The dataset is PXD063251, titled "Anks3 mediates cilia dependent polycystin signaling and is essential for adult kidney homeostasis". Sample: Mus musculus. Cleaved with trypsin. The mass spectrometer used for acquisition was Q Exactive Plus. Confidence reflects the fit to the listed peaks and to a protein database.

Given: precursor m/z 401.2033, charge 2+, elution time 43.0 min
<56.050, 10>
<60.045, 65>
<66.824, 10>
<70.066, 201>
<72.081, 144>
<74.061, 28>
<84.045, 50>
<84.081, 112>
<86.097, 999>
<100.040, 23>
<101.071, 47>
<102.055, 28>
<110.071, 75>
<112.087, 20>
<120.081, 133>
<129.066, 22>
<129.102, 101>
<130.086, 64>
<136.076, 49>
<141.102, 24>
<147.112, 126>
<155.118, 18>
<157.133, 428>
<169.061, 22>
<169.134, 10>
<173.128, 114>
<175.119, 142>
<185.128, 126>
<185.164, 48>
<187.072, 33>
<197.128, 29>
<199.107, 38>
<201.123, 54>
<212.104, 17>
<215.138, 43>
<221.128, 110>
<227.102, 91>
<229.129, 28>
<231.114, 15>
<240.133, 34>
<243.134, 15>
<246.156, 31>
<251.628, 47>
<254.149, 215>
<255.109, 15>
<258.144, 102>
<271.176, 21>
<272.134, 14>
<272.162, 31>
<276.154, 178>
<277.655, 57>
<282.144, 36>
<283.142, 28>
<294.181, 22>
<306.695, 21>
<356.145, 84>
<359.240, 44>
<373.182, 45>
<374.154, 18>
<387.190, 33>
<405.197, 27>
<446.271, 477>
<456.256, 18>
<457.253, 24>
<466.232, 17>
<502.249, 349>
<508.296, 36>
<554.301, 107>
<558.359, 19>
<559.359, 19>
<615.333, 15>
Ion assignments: 147.112 (y(1) +K) | 276.154 (y(2) +E) | 405.197 (y(3) +E) | 502.249 (y(4) +P) | 251.628 (y(4)^2+) | 615.333 (y(5) +L) | 100.040 (b(1) +(ac)-G) | 187.072 (b(2) +S) | 129.102 (y(1)-H2O) | 130.086 (y(1)-NH3) | 258.144 (y(2)-H2O) | 387.190 (y(3)-H2O) | 169.061 (b(2)-H2O) | 282.144 (b(3)-H2O) | 272.162 (a(3)) | 356.145 (int(PEE)) | 60.045 (S immonium) | 70.066 (P immonium) | 84.045 (E-H2O immonium) | 84.081 (K-NH3 immonium) | 86.097 (L/I immonium) | 102.055 (E immonium)
Match: (ac)-GSLPEEK
ID confidence: secure
Molecular formula: C34H56N8O14 | Explained intensity: 46% | Bond coverage: 6 of 6 | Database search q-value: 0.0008 | From protein: Peroxisomal acyl-coenzyme A oxidase 3 (Acox3, Q9EPL9)